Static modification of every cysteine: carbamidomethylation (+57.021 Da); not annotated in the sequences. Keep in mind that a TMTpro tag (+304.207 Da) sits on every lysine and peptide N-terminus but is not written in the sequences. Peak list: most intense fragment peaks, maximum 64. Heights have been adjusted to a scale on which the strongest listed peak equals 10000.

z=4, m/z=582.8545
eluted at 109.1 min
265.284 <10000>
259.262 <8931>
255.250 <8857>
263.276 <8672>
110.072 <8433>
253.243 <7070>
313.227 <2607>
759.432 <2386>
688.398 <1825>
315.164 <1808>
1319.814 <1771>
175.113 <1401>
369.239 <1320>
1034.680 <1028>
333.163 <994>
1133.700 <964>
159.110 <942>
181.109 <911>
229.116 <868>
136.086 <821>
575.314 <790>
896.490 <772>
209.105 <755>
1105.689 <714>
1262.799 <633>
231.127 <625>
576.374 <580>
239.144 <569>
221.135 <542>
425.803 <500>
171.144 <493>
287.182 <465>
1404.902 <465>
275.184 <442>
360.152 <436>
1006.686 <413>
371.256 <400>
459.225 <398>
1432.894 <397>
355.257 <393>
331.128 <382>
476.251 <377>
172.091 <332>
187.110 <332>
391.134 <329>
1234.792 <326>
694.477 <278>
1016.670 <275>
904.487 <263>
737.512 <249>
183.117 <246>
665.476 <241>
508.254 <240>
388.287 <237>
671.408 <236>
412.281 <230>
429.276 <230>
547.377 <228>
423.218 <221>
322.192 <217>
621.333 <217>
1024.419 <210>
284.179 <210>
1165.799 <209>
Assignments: y(4) (476.25); y(5) (575.31); y(6) (688.40); y(7) (759.43); y(8) (896.49); b(1) (737.51); b(2)^2 (425.80); b(4) (1034.68); b(6) (1262.80); b(7) (1319.81); b(8) (1432.89); y(3)-NH3 (360.15); y(4)-NH3 (459.23); b(4)-H2O (1016.67); a(4) (1006.69); a(6) (1234.79); a(8) (1404.90); Imm-H (110.07)
Possible sequences:
1. KLPSVEGLHAIVVSDR: 99%
Mods: only the fixed ones
Molecular formula: C92[13C]14H180N24[15N]4O29
Theoretical neutral mass: 2327.3822 Da
Mass error: +2.9 ppm
Intensity explained: 24%
Bonds covered: 10 of 15
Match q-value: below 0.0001
Taxon: Cricetulus griseus
Order not fixed by the main ion series: P3-S4, V5-E6, V13-R16

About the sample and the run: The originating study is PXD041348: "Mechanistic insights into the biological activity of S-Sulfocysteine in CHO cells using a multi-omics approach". The sample was prepared from Cricetulus griseus. Experimental condition: run type: fraction series; strain: CHO-K1 GS; material: cells; extract: tryptic peptides, high pH reversed-phase fraction; fraction: fraction 4. Protease for the digest: trypsin. Spectra were acquired on timsTOF Pro.